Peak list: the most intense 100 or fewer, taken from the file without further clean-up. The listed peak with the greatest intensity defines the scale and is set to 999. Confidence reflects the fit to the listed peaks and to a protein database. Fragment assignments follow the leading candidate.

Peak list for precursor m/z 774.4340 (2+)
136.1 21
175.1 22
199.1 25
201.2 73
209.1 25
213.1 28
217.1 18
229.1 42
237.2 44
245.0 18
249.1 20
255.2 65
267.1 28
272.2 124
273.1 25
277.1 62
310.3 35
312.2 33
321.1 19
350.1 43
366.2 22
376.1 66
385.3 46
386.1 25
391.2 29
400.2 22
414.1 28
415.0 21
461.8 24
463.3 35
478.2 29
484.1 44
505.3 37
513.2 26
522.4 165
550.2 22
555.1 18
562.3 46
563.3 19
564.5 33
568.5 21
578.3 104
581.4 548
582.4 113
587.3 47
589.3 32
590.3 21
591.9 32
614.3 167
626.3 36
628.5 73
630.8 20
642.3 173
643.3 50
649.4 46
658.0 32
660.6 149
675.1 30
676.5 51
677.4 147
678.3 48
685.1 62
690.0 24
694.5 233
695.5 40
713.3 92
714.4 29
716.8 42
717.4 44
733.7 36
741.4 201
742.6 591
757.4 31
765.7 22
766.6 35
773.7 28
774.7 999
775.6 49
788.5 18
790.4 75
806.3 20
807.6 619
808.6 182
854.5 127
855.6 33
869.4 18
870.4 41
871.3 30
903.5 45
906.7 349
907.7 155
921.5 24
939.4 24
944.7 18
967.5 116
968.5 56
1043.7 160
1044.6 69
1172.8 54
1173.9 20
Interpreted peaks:
y1+ +R	175.1
y2+ +P	272.2
y3+ +I	385.3
y5+ +PV	581.4
y6+ +I	694.5
y7+ +I	807.6
y8+ +V	906.7
y9+ +H	1043.7
y9++	522.4
y10+ +E	1172.8
y11++ +M[Oxidation]	660.6
b2+ +DI	229.1
b3+ +M[Oxidation]	376.1
b4+ +E	505.3
b5+ +H	642.3
b6+ +V	741.4
b7+ +I	854.5
b8+ +I	967.5
y2-NH3+	255.2
y5-NH3+	564.5
y6-H2O+	676.5
a2+	201.2
a5+	614.3
y5+ isotope	582.4
b5+ isotope	643.3
y6+ isotope	695.5
y7+ isotope	808.6
b7+ isotope	855.6
y8+ isotope	907.7
b8+ isotope	968.5
y9+ isotope	1044.6
y10+ isotope	1173.9
Sequence: DIM[Oxidation]EHVIIPVIPR
Certainty: confident, 99%
Mods: oxidation on M3; Formula: C70H118N18O19S; Explained intensity: 52%; From protein: S-adenosylmethionine synthase (metK, B8I4C1); Residues: 213-225; Species: Ruminiclostridium cellulolyticum; Observed mass: 1546.853 Da; Order taken from the database: D1-I2, P9-V10

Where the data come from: Sample conditions: organism: Ruminiclostridium cellulolyticum + Desulfovibrio vulgaris + Methanospirillum hungatei + Methanosaeta concilii; strain: H10 + Hildenborough + JF-1 + GP6; material: cells (quad-culture cell pellet); medium: modified VM medium with 10 g/L cellulose. The digest was prepared with trypsin. Measured on LTQ Orbitrap Elite (HCD). Low-resolution MS/MS; allow 0.5 m/z on fragment masses.